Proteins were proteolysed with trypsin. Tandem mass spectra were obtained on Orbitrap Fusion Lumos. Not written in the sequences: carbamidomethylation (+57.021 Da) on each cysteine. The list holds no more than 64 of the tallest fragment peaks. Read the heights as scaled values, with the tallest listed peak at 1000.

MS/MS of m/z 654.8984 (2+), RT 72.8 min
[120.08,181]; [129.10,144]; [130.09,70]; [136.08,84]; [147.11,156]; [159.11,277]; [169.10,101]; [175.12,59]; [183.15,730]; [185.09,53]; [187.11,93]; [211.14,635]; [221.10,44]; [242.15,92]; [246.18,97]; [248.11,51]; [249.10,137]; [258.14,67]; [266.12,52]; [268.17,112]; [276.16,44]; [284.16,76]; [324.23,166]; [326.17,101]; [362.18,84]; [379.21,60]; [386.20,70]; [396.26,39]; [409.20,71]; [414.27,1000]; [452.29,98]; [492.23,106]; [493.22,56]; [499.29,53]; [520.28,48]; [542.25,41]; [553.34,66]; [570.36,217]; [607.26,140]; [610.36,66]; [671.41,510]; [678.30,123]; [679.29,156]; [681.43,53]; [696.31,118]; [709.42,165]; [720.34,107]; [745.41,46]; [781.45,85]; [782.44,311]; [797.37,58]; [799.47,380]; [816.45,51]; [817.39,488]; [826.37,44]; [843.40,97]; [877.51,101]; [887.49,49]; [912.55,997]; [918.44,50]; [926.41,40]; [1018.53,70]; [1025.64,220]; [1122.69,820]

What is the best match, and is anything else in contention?
1. SVPIIQTGVPAVK, 0.99

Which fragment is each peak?
y(1)-H2O: 129.10
y(1)-NH3: 130.09
y(1): 147.11
a(2): 159.11
b(2)-H2O: 169.10
PI-CO internal: 183.15
b(2): 187.11
PI internal: 211.14
IQ internal: 242.15
y(2): 246.18
TGV internal: 258.14
VPA internal: 268.17
b(3): 284.16
PII internal: 324.23
QTGV internal: 386.20
y(4)-H2O: 396.26
y(4): 414.27
PIIQ internal: 452.29
y(6)-NH3: 553.34
y(6): 570.36
PIIQTG internal: 610.36
y(7): 671.41
y(8)-H2O: 781.45
y(8)-NH3: 782.44
y(8): 799.47
b(9)-H2O: 877.51
y(9): 912.55
y(10): 1025.64
y(11): 1122.69
Likely interfering peptide: QHIMADFTTTPLDSEEK [z=3] - b(2) 266.12, y(2) 276.16, b(3) 379.21, y(4) 492.23, y(5) 607.26, b(6) 696.31, y(6) 720.34, y(7) 817.39, y(8) 918.44